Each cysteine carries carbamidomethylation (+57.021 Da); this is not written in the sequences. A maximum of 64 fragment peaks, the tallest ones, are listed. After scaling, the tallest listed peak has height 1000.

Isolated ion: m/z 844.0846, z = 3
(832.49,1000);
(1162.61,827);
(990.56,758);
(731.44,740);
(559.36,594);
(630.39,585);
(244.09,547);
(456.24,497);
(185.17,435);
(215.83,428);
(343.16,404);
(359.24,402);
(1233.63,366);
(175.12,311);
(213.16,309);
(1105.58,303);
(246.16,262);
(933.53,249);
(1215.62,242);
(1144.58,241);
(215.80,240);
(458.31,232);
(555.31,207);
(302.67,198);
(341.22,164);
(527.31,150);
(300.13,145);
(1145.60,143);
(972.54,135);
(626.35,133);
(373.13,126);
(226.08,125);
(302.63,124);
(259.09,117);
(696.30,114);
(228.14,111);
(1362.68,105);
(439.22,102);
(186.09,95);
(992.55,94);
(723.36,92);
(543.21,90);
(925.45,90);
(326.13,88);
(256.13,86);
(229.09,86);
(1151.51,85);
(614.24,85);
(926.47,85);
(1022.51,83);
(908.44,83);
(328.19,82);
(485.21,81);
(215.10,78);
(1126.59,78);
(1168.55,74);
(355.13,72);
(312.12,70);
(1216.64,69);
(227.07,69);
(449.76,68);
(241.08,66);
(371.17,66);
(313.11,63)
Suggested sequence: LVQDVANNANEEAGDGTTTATVLAR - 0.99
Share of listed intensity explained: 81% | Bond coverage: 19 of 24 | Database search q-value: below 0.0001 | Taxon: Echinococcus multilocularis | Measured neutral mass: 2529.232 Da | Residues whose order the peaks leave open: L1-V2, N7-E11
Ion assignments: 175.12 y1; 185.17 a2; 186.09 internal-AN; 213.16 b2; 215.10 internal-DV; 228.14 internal-VQ; 229.09 internal-NN; 241.08 internal-EE-H2O; 244.09 internal-QD; 246.16 y2; 259.09 internal-EE; 300.13 internal-ANN; 341.22 b3; 343.16 internal-VQD; 355.13 internal-NEE-H2O; 359.24 y3; 373.13 internal-NEE; 439.22 b4-NH3; 456.24 b4; 458.31 y4; 555.31 b5; 559.36 y5; 626.35 b6; 630.39 y6; 723.36 b7-NH3; 731.44 y7; 832.49 y8; 908.44 b9-NH3; 933.53 y9; 972.54 y10-H2O; 990.56 y10; 1105.58 y11; 1144.58 y12-H2O; 1145.60 y12-NH3; 1151.51 b11-NH3; 1162.61 y12; 1168.55 b11; 1215.62 y13-H2O; 1233.63 y13; 1362.68 y14

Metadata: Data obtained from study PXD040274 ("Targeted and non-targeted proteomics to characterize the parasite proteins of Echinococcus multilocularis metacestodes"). Sampled organism(s): Echinococcus multilocularis. The digestion used trypsin. Fragmentation = HCD.